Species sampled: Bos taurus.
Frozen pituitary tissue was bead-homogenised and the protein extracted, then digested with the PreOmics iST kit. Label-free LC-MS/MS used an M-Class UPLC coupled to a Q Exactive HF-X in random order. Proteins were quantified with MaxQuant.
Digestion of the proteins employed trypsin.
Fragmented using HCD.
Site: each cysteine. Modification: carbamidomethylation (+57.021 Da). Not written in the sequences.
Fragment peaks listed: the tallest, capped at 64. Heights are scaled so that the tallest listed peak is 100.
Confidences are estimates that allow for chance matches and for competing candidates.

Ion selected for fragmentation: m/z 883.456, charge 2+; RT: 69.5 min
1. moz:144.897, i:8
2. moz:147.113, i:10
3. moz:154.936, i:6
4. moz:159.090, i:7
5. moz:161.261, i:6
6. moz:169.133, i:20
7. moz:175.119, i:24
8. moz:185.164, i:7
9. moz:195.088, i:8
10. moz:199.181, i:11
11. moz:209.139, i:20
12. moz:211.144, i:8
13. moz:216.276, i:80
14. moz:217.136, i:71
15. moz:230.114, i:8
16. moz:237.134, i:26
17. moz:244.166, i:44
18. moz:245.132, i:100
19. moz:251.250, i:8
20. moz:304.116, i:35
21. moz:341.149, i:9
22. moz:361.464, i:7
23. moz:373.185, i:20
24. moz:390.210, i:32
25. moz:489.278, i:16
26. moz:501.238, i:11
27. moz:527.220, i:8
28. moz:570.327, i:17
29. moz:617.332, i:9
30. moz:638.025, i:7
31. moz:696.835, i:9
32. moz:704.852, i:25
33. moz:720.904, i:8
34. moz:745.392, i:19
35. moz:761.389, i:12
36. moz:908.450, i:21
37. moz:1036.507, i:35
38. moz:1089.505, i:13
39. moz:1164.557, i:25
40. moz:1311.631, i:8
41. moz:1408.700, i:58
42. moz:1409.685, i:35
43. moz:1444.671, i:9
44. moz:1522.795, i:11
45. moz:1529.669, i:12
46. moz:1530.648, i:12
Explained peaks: 175.12 is y1 +R, 390.21 is y3 +SQ, 489.28 is y4 +V, 617.33 is y5 +Q, 745.39 is y6 +Q, 908.45 is y7 +Y, 1036.51 is y8 +Q, 1164.56 is y9 +Q, 1311.63 is y10 +F, 1408.70 is y11 +P, 704.85 is y11++, 761.39 is y12++ +I, 245.13 is b2 +LM, 373.19 is y3-NH3, 217.14 is a2, 211.14 is internal IP
Candidates, best first:
* LMIPFQQYQQVSQR - near certain
Molecular formula: C79H124N22O22S
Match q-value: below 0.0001
From protein: Nesprin-2 (SYNE2, F1MF78)
Protein positions: 3766-3779
Species: Bos taurus
Stretches of unproven order: L1-M2, S12-Q13